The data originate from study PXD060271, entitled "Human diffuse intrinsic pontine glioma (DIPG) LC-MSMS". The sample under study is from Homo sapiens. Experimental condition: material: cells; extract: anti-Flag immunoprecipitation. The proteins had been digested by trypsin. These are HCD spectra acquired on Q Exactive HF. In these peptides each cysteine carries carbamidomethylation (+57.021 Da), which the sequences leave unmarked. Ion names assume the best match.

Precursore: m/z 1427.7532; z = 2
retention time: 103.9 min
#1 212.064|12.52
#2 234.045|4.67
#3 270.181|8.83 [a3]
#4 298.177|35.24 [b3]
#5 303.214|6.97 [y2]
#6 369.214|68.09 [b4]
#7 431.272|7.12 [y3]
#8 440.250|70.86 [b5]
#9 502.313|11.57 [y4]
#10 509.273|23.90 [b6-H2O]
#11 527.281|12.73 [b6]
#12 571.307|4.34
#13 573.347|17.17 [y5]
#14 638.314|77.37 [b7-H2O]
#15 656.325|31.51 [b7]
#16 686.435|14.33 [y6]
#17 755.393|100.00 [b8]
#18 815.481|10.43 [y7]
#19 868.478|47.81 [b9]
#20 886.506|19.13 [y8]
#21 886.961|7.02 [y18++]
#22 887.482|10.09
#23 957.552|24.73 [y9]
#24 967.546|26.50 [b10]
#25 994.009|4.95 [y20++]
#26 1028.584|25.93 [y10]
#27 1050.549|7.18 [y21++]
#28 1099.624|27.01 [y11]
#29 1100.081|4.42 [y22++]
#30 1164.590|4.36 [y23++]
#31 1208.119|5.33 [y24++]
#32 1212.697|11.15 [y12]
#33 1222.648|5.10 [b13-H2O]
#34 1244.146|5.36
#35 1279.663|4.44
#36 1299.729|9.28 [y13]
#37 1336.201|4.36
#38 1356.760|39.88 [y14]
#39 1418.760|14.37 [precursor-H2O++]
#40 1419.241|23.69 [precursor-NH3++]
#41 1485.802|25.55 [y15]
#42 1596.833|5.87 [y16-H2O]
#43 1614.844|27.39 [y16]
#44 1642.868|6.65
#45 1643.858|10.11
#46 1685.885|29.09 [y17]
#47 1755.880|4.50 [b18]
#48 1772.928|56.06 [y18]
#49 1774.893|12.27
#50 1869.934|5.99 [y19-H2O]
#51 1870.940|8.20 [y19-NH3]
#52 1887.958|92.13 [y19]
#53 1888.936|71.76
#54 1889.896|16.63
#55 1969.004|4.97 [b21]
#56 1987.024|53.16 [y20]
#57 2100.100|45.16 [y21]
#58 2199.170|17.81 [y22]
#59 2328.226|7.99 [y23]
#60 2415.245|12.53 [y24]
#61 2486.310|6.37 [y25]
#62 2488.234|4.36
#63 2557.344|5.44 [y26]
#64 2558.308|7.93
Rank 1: (+42.01)-AAIAASEVLVDSAEEGSLAAAAELAAQKR, 0.99
Molecular formula: C121H204N34O45
Monoisotopic mass: 2853.4720 Da
Share of listed intensity explained: 87%
Bond coverage: 25 of 28
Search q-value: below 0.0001
Observed mass: 2853.492 Da
Stretches of unproven order: A1-I3, K28-R29